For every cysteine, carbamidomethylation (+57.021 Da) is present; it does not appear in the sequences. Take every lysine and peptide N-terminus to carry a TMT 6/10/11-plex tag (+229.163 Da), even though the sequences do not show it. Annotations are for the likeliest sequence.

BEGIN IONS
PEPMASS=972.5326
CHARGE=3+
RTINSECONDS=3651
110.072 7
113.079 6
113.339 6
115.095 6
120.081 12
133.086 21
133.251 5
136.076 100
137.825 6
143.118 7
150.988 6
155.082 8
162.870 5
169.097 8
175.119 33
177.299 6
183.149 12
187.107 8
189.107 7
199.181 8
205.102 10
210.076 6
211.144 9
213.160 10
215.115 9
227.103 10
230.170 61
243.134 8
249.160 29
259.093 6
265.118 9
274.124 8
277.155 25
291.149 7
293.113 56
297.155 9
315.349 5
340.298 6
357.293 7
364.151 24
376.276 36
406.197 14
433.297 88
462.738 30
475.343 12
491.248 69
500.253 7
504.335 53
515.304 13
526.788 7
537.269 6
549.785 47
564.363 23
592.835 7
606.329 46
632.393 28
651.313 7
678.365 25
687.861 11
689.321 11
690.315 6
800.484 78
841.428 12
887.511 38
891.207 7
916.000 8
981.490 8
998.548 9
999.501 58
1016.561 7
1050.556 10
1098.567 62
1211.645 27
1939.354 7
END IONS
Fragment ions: 136.076 -> imm Y | 169.097 -> internal PA | 213.160 -> internal VI | 230.170 -> tag ion | 243.134 -> internal LE | 249.160 -> internal IY-CO | 265.118 -> internal YT | 277.155 -> internal IY | 293.113 -> internal YE | 297.155 -> internal PAQ | 364.151 -> internal YEA | 376.276 -> y1 | 406.197 -> internal IYE | 433.297 -> y2 | 504.335 -> y3 | 515.304 -> b3 | 632.393 -> y4 | 678.365 -> b4 | 800.484 -> y6 | 841.428 -> b5 | 887.511 -> y7 | 981.490 -> b7-H2O | 998.548 -> y8-H2O | 999.501 -> b7 | 1016.561 -> y8 | 1098.567 -> b8 | 1211.645 -> b9
Candidate: GLDYYTGVIYEAVLLESPAQAGK
Reliability: 0.99
Formula: C129[13C]8H213N27[15N]2O40
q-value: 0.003
Protein: Histidine--tRNA ligase, mitochondrial (Hars2, Q99KK9)
Species: Mus musculus
Precursor neutral mass: 2914.576 Da
Order taken from the database: G1-D3, T6-G7, Y10-L15, P18-A19

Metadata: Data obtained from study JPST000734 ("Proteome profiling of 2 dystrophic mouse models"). Sample species: Mus musculus. Experimental condition: strain: C57BL/6 background; material: tibialis anterior muscle; health: mixed: healthy and Duchenne muscular dystrophy models; time: 80 weeks of age; multiplexed genotypes: wild type, mdx, mdx52 (3 mice each); fraction: IEF fraction 26. The digest was prepared with trypsin. Fragmentation was carried out by HCD, with Q Exactive as the instrument.